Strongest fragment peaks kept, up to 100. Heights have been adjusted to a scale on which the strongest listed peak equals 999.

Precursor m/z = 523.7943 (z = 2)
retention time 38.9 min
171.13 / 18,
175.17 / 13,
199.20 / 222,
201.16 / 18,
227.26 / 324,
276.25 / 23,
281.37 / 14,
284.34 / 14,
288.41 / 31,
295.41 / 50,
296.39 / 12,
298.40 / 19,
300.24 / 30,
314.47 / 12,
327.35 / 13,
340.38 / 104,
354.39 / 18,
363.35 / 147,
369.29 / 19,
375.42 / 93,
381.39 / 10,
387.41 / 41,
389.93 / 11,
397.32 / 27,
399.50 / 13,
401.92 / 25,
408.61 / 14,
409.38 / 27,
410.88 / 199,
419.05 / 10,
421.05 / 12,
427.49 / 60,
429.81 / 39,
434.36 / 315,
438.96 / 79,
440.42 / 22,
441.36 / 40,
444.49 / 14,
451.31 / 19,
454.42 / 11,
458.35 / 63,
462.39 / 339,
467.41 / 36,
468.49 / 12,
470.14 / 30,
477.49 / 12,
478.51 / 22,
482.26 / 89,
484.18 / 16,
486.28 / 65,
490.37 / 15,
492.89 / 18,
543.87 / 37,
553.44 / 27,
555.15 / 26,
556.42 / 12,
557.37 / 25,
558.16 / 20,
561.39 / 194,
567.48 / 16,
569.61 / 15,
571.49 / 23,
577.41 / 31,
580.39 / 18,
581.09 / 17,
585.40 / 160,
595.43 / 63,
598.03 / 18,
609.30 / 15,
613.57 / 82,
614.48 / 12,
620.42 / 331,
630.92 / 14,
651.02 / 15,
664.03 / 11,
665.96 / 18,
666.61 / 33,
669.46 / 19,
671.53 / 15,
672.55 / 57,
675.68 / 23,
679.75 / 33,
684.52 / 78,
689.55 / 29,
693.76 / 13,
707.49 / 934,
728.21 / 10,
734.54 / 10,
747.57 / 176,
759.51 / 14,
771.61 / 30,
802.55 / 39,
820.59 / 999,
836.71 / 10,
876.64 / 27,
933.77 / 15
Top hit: LLMKADSLR
Match probability: 99%
Calculated monoisotopic mass: 1045.5954 Da
Precursor mass error: -20.4 ppm
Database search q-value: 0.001
Organism: Homo sapiens
Precursor neutral mass: 1045.574 Da
Peptide ends: one end was not made by the enzyme
Stretches of unproven order: L8-R9
Peak assignments:
| m/z | ion |
|---|---|
| 199.20 | a2 |
| 227.26 | b2 |
| 288.41 | y2 |
| 340.38 | b3-H2O |
| 375.42 | y3 |
| 410.88 | y7++ |
| 467.41 | y8++ |
| 486.28 | b4 |
| 557.37 | b5 |
| 561.39 | y5 |
| 689.55 | y6 |
| 802.55 | y7-H2O |
| 820.59 | y7 |

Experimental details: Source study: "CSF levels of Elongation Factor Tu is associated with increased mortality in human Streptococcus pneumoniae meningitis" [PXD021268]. The sample was prepared from Homo sapiens. Sample details: material: cerebrospinal fluid; clinical group: pneumococcal meningitis; time: hospital admission, before antibiotics. Digest: trypsin. How were the spectra acquired? On LTQ Orbitrap, using CID. The fragment scans are low resolution (about ±0.5 m/z).